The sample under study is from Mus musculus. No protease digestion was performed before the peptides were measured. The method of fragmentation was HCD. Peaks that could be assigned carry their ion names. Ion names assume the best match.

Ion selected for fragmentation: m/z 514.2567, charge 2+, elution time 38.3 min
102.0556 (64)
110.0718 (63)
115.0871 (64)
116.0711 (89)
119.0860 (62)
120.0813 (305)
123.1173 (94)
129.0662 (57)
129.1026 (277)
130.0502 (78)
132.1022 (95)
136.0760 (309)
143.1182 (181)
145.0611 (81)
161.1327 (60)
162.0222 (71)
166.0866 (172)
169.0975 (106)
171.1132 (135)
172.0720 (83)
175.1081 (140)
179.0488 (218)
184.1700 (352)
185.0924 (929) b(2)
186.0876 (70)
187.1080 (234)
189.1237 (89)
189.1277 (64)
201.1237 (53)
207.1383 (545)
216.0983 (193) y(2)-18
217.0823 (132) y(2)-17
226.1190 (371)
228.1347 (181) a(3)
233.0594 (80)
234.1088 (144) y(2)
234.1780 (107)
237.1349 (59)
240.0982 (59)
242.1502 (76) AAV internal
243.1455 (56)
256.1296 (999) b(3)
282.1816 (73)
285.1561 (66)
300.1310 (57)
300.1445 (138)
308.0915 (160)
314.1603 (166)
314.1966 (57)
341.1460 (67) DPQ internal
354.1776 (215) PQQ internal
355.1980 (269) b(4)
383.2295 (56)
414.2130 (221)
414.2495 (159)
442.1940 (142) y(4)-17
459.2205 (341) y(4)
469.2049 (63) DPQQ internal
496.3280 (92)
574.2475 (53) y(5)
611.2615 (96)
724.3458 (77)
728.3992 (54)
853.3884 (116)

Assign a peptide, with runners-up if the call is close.
[Acetyl]-AAAVVDPQQS
Match confidence: 99%

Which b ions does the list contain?
b2, b3 and b4.

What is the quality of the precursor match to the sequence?
Calculation gives m/z 514.2564, hence an error of +0.6 ppm.

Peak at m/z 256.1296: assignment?
What appears at m/z 256.1296 is b(3), namely the first 3 residues (AAA), charge 1+.